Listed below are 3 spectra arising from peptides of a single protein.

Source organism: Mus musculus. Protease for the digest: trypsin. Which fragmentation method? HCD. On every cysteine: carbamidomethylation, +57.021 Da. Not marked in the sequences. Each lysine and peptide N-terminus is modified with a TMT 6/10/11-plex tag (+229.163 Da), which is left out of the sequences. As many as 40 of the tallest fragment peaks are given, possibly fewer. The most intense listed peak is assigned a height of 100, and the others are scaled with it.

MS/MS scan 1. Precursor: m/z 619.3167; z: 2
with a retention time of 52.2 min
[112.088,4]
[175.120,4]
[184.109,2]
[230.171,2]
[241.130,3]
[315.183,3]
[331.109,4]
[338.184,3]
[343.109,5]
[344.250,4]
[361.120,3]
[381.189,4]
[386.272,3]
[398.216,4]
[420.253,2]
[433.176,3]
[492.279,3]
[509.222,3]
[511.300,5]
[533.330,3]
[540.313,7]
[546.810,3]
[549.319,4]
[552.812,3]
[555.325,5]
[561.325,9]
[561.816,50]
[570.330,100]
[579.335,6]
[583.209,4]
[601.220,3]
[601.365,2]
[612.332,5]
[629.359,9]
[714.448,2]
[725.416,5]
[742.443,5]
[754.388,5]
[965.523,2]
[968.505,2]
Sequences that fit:
#1 RGGELPGS[Phospho]R (almost certain)
Fragment ions:
175.120 → y1
386.272 → b1
629.359 → b4
315.183 → b4(2+)
742.443 → b5
420.253 → b6(2+)
398.216 → y4-H3PO4
511.300 → y5-H3PO4
754.388 → y8-H3PO4
612.332 → b4-NH3
725.416 → b5-NH3
601.365 → a4
714.448 → a5
570.330 → parent-H3PO4(2+)
112.088 → Imm-R-NH3
230.171 → cleaved tag

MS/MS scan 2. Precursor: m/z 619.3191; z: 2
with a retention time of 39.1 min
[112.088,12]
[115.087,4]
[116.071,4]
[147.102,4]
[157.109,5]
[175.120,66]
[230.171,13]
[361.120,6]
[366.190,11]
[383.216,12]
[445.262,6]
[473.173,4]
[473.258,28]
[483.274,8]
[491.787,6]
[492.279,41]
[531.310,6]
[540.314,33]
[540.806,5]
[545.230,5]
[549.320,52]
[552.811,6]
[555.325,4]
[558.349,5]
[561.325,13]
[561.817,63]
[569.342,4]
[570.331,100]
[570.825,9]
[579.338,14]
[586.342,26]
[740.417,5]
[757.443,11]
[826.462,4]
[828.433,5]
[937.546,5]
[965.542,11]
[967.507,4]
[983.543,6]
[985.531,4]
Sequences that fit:
#1 GGELPGS[Phospho]RR (almost certain)
Fragment ions:
175.120 → y1
473.258 → b3
586.342 → b4
740.417 → b6
157.109 → y1-H2O
965.542 → b8-H3PO4
483.274 → b8-H3PO4(2+)
445.262 → a3
558.349 → a4
570.331 → parent-H3PO4(2+)
112.088 → Imm-R-NH3
230.171 → cleaved tag

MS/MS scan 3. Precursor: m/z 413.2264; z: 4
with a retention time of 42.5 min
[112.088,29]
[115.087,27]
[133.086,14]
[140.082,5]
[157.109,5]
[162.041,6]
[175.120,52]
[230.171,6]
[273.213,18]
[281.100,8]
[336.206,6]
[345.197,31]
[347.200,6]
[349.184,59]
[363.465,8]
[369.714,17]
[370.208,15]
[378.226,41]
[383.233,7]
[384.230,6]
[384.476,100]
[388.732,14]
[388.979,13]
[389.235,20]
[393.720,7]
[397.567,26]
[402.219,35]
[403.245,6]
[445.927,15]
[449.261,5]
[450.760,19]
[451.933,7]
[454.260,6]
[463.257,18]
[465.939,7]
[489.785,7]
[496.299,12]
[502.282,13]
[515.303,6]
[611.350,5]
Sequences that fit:
#1 DGLRDRPS[Phospho]IRR (almost certain)
Fragment ions:
175.120 → y1
345.197 → b1
402.219 → b2
515.303 → b3
336.206 → b4(2+)
393.720 → b5(2+)
347.200 → b7(3+)
157.109 → y1-H2O
463.257 → b6-NH3(2+)
611.350 → b9-H3PO4(2+)
388.732 → parent-H3PO4(4+)
112.088 → Imm-R-NH3
230.171 → cleaved tag
388.979 → parent-H3PO4(4+) iso1

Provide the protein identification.
PHD finger protein 24 (Phf24, Q80TL4).

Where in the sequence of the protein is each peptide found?
DGLRDRPSIRR (26-36), RGGELPGSR (36-44), GGELPGSRR (37-45).

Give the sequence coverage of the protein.
Out of 400 residues, 20; that is 5%.